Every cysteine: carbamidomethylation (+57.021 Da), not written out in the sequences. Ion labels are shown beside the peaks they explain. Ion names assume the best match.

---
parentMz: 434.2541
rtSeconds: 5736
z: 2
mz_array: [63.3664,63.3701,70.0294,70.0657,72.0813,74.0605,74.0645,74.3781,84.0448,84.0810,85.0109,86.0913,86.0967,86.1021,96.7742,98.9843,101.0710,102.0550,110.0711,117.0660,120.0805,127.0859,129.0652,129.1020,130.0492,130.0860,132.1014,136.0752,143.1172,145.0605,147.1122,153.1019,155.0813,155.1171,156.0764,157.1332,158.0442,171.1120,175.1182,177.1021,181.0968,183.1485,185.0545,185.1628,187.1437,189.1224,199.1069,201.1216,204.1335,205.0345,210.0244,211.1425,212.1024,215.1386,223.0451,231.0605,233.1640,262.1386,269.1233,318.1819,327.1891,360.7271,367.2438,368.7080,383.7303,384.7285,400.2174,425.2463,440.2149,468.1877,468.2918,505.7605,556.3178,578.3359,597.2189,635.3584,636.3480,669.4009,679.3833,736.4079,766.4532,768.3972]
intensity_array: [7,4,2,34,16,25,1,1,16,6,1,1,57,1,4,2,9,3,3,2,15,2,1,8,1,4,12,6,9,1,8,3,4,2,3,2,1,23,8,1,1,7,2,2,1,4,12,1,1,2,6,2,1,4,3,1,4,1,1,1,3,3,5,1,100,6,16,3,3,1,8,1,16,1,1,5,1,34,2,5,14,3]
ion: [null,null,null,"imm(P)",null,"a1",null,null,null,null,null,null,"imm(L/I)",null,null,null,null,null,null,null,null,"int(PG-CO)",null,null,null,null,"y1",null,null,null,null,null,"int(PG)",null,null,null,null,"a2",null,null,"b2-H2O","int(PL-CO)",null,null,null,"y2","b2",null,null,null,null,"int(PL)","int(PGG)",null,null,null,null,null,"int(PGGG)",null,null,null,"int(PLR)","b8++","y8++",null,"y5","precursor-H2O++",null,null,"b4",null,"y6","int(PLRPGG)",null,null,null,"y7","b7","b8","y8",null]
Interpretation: TPLRPGGGI, confident, 99%
Modifications: none
Elemental formula: C38H66N12O11
Bond coverage: 6 of 8
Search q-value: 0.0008
Precursor neutral mass: 866.494 Da
Termini: one end was not made by the enzyme

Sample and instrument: The digest was prepared with trypsin. Acquired on Q Exactive with HCD.